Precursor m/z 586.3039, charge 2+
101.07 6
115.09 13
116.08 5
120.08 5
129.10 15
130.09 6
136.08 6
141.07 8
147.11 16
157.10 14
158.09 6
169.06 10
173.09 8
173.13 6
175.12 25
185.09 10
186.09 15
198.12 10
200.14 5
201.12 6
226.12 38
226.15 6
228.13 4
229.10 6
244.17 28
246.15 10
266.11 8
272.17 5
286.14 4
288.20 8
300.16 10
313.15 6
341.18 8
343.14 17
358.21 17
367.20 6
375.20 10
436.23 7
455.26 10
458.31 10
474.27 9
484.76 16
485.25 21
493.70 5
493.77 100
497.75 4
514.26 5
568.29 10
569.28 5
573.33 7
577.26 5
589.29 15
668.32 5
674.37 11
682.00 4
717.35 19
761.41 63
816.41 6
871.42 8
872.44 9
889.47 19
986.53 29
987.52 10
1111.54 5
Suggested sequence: ANPQSTDAVLR
Match probability: 90%
Alternative assignments: none
Mass error: -5.2 ppm
Backbone bonds with an ion: 8 of 10
Measured neutral mass: 1170.593 Da
Fragment matches: 175.12 y1; 288.20 y2; 458.31 y4; 573.33 y5; 674.37 y6; 761.41 y7; 889.47 y8; 986.53 y9; 493.77 y9^2; 186.09 b2; 872.44 y8-NH3; 436.23 y8-H2O^2; 484.76 y9-H2O^2; 485.25 y9-NH3^2; 169.06 b2-NH3; 266.11 b3-NH3; 158.09 a2; 198.12 int. PQ-CO; 226.12 int. PQ; 286.14 int. DAV; 313.15 int. PQS; 101.07 imm. Q

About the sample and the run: Sample: Marchantia polymorpha. Sample details: run type: fraction series; material: thallus with rhizoids; pooled conditions: Tak-1, Tak-2, Mpfer-1, Mpmri-1; extract: strong cation exchange fractionation; fraction: SCX fraction 5. Proteins were cut into peptides with trypsin. Fragment spectra were generated by HCD and measured on Q Exactive Plus.